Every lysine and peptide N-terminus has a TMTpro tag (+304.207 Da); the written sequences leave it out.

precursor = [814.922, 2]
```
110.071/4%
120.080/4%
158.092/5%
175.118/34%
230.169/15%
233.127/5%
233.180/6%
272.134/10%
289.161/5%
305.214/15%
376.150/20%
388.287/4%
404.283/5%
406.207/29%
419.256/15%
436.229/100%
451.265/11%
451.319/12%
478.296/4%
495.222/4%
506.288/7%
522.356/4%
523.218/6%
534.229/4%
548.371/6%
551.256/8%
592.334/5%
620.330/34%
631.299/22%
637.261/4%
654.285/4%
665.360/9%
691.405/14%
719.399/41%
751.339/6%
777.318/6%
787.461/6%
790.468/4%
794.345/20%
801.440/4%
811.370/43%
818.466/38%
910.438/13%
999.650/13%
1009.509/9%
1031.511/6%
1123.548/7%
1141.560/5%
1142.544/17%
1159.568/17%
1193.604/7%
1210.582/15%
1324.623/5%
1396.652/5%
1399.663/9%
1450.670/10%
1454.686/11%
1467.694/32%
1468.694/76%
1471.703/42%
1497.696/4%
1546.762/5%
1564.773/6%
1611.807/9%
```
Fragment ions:
* 175.12 = y1 +R
* 289.16 = y2 +N
* 436.23 = y3 +F
* 551.26 = y4 +D
* 811.37 = y6 +PY
* 910.44 = y7 +V
* 1009.51 = y8 +V
* 1123.55 = y9 +N
* 1210.58 = y10 +S
* 419.26 = b1 +N
* 506.29 = b2 +S
* 620.33 = b3 +N
* 719.40 = b4 +V
* 818.47 = b5 +V
* 1193.60 = b8 +PYD
* 158.09 = y1-NH3
* 272.13 = y2-NH3
* 534.23 = y4-NH3
* 794.35 = y6-NH3
* 801.44 = b5-NH3
* 478.30 = a2
* 592.33 = a3
* 691.41 = a4
* 790.47 = a5
* 376.15 = internal PYD
* 523.22 = internal PYDF
* 637.26 = internal PYDFN
* 120.08 = immonium F
* 305.21 = intact tag
Hits:
1. NSNVVPYDFNR (prob. 99%)
Mods: only the fixed ones
Calculated monoisotopic mass: 1627.8279 Da
Share of listed intensity explained: 54%
Precursor neutral mass: 1627.829 Da

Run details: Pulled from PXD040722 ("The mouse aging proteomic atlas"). Biological source: Mus musculus. Protein digestion was performed with trypsin. Acquisition instrument: Orbitrap Fusion Lumos.